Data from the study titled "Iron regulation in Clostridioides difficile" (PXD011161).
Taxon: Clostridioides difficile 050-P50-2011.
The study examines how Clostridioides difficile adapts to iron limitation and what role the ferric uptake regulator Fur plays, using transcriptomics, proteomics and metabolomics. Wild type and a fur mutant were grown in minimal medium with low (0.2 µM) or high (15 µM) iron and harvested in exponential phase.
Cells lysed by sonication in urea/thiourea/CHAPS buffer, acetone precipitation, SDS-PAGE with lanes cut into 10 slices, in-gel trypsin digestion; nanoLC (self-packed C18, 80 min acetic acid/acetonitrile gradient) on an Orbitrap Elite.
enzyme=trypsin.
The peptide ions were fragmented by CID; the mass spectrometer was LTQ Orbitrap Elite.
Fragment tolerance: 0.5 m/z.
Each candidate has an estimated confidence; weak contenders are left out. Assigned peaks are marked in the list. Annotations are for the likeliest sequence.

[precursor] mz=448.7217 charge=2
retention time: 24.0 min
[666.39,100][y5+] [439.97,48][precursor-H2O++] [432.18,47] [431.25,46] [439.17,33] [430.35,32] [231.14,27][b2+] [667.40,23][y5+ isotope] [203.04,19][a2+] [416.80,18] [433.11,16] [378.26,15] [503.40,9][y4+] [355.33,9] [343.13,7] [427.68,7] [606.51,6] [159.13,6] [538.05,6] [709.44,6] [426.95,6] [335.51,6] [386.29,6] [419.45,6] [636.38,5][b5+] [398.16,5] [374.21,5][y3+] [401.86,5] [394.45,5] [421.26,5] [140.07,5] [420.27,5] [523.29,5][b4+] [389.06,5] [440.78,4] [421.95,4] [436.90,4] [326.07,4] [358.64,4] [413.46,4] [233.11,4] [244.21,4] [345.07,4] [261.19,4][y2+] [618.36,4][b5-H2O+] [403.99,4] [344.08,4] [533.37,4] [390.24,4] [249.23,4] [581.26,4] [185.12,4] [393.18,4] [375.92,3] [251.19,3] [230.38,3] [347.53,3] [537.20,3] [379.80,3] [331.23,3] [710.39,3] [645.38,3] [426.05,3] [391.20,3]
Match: TEYEINK
Est. probability: 0.95
Modifications: none
Intensity explained: 37%
Bond coverage: 4 of 6
Observed mass: 895.429 Da